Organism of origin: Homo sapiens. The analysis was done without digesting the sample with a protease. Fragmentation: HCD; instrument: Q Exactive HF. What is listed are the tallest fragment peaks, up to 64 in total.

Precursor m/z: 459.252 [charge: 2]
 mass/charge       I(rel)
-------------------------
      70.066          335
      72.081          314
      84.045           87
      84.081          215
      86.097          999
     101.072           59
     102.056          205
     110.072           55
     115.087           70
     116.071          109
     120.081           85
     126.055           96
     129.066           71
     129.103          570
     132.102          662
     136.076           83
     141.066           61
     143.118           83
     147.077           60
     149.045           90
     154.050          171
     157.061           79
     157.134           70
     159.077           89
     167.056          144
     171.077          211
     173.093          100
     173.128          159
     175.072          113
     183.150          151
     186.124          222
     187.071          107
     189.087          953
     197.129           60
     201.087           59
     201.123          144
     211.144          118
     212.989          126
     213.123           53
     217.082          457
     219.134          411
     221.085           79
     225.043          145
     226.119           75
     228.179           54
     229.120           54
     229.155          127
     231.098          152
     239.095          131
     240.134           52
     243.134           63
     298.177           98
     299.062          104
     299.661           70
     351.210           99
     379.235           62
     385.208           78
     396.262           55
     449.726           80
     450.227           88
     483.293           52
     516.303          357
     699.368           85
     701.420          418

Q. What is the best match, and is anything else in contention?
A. SEGKPISSL 95%

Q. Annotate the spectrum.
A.
132.102  y1
219.134  y2
516.303  y5
701.420  y7
351.210  y7^2+
217.082  b2
699.368  b7
201.123  y2-18
189.087  a2
147.077  internal SS-28
157.061  internal SS-18
159.077  internal EG-28
175.072  internal SS
183.150  internal PI-28
186.124  internal GK
187.071  internal EG
211.144  internal PI
298.177  internal PIS
385.208  internal PISS
396.262  internal GKPI
70.066  imm. P
84.045  imm. E-18
84.081  imm. K-17
86.097  imm. L/I
102.056  imm. E